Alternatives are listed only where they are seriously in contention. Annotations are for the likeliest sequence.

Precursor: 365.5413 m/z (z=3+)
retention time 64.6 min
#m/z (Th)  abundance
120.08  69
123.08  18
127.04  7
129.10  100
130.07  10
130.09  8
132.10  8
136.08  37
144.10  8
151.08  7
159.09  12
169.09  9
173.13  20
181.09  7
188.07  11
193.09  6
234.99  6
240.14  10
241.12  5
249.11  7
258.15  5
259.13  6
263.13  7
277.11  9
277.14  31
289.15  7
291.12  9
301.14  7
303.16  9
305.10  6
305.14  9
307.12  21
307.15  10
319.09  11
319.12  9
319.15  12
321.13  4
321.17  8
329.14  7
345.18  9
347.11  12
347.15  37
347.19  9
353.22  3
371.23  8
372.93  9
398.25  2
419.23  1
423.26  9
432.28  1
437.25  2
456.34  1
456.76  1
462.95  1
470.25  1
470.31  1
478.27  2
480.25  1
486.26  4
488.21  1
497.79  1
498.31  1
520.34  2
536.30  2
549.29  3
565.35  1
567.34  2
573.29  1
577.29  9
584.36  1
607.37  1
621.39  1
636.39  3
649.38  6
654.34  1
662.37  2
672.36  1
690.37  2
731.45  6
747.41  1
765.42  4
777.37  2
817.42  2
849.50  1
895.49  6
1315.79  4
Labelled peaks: 132.10 -> y1; 136.08 -> immonium Y; 240.14 -> b2-H2O; 241.12 -> b2-NH3; 258.15 -> b2; 353.22 -> b3-H2O; 371.23 -> b3; 423.26 -> y3; 486.26 -> b4; 573.29 -> b5; 654.34 -> b6-H2O; 672.36 -> b6
Proposed peptides: {"KEIDSVKYL": "90%"}
Modified residues: none
Molecular formula: C50H83N11O16
Monoisotopic mass: 1093.6019 Da
Error: +0.1 ppm
From protein: Ras-related C3 botulinum toxin substrate 2 (RAC2, P15153)

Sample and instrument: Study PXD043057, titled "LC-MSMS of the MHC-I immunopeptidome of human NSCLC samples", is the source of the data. The sample originates from Homo sapiens. Proteogenomic study of the MHC class I immunopeptidome of primary non-small cell lung cancer tumors, using sample-specific RNA-seq databases to identify MHC I-associated peptides and classify them as mutated or unmutated tumor antigens. All runs are tumor samples from individual patients, some injected twice, with no treatment or control groups. Recorded for this sample: material: lung tumor tissue; clinical group: non-small cell lung carcinoma; extract: MHC class I immunoprecipitation (W6/32), eluted peptides. Digestion: none; peptides measured without protease treatment. Data were collected on orbitrap.